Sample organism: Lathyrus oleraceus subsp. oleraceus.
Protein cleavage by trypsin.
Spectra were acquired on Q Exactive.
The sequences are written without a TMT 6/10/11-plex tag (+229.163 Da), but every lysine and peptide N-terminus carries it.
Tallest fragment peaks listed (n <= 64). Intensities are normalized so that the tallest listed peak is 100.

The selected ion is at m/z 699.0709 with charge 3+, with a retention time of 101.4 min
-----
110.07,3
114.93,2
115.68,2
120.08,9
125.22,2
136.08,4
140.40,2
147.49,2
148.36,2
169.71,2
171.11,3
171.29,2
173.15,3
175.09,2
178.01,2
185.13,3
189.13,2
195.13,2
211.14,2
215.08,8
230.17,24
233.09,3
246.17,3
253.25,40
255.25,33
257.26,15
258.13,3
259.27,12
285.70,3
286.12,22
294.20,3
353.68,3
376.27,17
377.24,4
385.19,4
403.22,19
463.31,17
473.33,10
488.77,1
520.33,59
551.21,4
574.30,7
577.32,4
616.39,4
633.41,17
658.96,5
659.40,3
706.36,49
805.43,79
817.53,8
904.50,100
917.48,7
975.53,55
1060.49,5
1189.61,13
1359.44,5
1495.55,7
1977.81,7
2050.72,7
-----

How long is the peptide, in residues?
It contains 16 residues.

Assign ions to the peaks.
* 376.27 = y1
* 463.31 = y2
* 520.33 = y3
* 633.41 = y4
* 817.53 = y6
* 377.24 = b1
* 577.32 = b3
* 706.36 = b4
* 805.43 = b5
* 904.50 = b6
* 975.53 = b7
* 616.39 = y4-17
* 1189.61 = b9-18
* 171.11 = int VA
* 185.13 = int AL
* 215.08 = int MT-18
* 233.09 = int MT
* 120.08 = F immonium
* 230.17 = whole tag

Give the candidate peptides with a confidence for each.
FEAEVVAMTAALLGSK (confidence 99%)